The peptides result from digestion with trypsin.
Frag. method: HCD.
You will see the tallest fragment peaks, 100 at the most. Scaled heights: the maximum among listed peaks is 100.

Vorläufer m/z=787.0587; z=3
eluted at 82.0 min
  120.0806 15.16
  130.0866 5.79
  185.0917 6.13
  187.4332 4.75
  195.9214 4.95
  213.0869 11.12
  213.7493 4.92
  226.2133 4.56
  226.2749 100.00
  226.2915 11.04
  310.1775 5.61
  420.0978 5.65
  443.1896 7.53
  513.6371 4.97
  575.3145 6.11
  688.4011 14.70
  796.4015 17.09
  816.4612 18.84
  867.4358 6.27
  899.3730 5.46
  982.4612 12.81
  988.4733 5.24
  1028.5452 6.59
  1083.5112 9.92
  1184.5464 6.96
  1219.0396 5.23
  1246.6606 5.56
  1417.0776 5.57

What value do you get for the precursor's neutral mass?
It is 2358.154 Da, since (m/z − 1.00728) × 3 gives that value.

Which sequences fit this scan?
KVFEAIQPDFTTDAGC(+57.02)VAVYK (almost certain, 99%)

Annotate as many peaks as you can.
mz,ion
120.0806,imm(F)
130.0866,y1-NH3
310.1775,y2
575.3145,b5
688.4011,b6
796.4015,y7
816.4612,b7
867.4358,y8
982.4612,y9
1028.5452,b9
1083.5112,y10
1184.5464,y11